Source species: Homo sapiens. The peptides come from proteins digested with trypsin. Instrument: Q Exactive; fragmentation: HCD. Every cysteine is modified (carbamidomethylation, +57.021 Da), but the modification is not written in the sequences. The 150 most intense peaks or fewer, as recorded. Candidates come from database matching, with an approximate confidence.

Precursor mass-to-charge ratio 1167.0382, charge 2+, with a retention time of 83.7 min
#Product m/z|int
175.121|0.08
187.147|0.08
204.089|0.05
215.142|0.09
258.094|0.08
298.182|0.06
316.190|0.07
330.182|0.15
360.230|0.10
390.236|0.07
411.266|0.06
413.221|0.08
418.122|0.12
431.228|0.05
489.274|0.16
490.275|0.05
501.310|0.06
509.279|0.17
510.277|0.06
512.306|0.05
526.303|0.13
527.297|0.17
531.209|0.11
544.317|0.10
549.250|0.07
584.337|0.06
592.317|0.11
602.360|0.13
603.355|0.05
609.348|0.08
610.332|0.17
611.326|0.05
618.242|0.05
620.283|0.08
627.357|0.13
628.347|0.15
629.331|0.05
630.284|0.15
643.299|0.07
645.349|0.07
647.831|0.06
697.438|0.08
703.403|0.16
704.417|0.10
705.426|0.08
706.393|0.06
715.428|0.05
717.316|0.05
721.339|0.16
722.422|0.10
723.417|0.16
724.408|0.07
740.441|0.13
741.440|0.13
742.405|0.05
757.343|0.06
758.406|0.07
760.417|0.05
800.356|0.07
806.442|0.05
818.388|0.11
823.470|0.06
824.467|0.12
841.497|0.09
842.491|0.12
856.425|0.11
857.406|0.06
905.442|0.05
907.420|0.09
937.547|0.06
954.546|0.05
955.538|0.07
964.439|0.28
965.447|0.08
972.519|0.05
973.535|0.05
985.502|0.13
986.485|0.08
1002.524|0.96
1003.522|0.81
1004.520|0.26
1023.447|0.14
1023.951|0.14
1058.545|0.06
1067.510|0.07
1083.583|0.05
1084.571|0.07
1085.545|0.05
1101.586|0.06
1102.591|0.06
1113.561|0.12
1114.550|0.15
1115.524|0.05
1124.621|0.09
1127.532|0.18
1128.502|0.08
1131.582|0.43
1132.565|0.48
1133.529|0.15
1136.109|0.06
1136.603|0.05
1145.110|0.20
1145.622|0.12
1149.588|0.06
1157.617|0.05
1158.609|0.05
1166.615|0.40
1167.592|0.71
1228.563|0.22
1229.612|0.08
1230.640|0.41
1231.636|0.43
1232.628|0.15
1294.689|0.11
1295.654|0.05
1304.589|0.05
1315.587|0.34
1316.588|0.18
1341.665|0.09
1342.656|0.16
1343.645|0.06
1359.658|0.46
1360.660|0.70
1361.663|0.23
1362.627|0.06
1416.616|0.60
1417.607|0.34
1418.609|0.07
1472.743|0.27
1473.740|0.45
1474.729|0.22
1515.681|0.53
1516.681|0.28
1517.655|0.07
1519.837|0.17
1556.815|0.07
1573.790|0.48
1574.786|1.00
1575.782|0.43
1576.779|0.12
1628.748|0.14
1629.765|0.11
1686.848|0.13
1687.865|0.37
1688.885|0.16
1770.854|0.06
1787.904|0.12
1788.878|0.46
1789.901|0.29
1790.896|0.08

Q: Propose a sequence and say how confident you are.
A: VTSPCCIVTSTYGWTANMER (prob. 99%)

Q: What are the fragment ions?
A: 175.121 [y1] | 549.250 [y4] | 620.283 [y5] | 721.339 [y6] | 800.356 [b7-H2O] | 907.420 [y7] | 964.439 [y8] | 965.447 [y8 iso1] | 1023.447 [y17++] | 1023.951 [y17++ iso1] | 1228.563 [y10] | 1315.587 [y11] | 1316.588 [y11 iso1] | 1416.616 [y12] | 1417.607 [y12 iso1] | 1418.609 [y12 iso2] | 1515.681 [y13] | 1516.681 [y13 iso1] | 1628.748 [y14] | 1629.765 [y14 iso1]